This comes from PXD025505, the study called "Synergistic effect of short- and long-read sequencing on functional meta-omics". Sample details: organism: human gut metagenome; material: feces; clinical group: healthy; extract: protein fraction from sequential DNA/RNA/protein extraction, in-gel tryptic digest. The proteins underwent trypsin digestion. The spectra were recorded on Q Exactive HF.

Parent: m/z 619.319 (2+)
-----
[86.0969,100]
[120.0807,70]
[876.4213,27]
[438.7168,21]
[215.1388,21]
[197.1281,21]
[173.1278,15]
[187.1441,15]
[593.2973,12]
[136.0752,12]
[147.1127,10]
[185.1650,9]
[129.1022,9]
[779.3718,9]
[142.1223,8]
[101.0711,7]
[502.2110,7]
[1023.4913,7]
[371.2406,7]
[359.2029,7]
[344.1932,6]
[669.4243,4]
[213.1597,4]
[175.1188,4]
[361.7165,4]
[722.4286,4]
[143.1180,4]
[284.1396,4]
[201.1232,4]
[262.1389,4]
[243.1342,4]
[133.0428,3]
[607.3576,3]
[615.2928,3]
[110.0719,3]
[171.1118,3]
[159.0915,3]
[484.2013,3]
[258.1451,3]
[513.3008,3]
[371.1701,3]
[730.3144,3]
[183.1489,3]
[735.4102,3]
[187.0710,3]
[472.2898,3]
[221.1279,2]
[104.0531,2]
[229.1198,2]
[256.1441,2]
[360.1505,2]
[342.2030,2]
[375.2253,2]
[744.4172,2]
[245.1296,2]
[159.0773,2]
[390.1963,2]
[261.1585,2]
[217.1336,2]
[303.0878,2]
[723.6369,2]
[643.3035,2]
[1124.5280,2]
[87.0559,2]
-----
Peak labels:
ion	m/z
y1	147.1127
y2	262.1389
y3	375.2253
y5	593.2973
y6	779.3718
y6++	390.1963
y7	876.4213
y7++	438.7168
y8	1023.4913
y9	1124.5280
b2	215.1388
y1-H2O	129.1022
b2-H2O	197.1281
b3-H2O	344.1932
a2	187.1441
int ID-CO	201.1232
int FP-CO	217.1336
int ID	229.1198
int FP	245.1296
int PW-CO	256.1441
int PW	284.1396
int PWS	371.1701
int PWSM	502.2110
int PWSMI	615.2928
Imm-L/I	86.0969
Imm-M	104.0531
Imm-F	120.0807
Imm-W	159.0915
Rank 1: ITFPWSMIDK
Chance of being right: 0.99
Modified residues: none | Formula: C59H88N12O15S | Theoretical neutral mass: 1236.6213 Da | Cleavages seen: 8 of 9 | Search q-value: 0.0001 | Precursor neutral mass: 1236.623 Da | Order not shown by the fragments: S6-M7